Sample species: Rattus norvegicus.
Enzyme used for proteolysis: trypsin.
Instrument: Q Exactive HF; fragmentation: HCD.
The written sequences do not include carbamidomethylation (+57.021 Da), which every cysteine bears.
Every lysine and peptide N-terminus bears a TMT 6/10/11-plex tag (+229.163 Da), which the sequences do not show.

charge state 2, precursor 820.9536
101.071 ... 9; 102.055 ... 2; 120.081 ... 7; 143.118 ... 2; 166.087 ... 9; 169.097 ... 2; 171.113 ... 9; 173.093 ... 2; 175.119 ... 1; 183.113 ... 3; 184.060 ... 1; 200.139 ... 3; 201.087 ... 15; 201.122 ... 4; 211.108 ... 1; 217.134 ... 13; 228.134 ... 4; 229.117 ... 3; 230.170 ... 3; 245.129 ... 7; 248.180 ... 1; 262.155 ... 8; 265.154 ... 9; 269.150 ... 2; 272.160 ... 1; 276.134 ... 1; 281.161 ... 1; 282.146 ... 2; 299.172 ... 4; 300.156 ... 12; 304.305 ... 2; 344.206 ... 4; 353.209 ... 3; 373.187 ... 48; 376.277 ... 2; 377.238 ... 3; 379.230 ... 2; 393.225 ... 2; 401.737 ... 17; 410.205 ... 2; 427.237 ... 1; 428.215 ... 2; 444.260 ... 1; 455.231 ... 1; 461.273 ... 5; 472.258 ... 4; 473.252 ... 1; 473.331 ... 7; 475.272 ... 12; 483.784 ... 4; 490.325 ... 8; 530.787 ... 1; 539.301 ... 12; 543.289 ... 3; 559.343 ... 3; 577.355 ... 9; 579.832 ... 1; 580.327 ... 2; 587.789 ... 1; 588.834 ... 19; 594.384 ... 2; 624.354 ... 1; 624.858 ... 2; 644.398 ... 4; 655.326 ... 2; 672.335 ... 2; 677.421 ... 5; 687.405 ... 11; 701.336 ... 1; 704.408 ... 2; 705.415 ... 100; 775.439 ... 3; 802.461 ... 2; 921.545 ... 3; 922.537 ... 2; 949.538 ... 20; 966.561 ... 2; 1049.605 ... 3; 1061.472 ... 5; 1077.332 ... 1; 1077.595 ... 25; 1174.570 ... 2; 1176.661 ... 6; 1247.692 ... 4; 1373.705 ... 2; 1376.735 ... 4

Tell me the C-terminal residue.
The residue is phenylalanine (F).

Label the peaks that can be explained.
ion	m/z
y1+ +F	166.087
y2+ +V	265.154
b1+ +F	377.238
b2+ +L	490.325
b3+ +S	577.355
b4+ +Q	705.415
b5+ +P	802.461
b6+ +F	949.538
b7+ +Q	1077.595
b8+ +V	1176.661
b9+ +A	1247.692
b10+ +E	1376.735
b3-H2O+	559.343
b4-H2O+	687.405
a4+	677.421
a6+	921.545
a7+	1049.605
int. VA-CO	143.118
int. VA	171.113
int. AE-CO	173.093
int. LS-H2O	183.113
int. QV-CO	200.139
int. AE	201.087
int. LS	201.122
int. EV-H2O	211.108
int. PF-CO	217.134
int. QV	228.134
int. EV	229.117
int. PF	245.129
int. FQ	276.134
int. VAE-H2O	282.146
int. QVA	299.172
int. VAE	300.156
int. QPF	373.187
int. QVAE	428.215
int. PFQV	472.258
int. PFQVAE	672.335
imm Q	101.071
imm E	102.055
imm F	120.081
cleaved tag	230.170

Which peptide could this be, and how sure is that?
FLSQPFQVAEVF, probability 0.99

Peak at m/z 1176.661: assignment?
m/z 1176.661: b8+, the first 8 residues (FLSQPFQV), charge 1+.

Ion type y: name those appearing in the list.
y1 and y2.

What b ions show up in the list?
b1, b2, b3, b4, b5, b6, b7, b8, b9 and b10.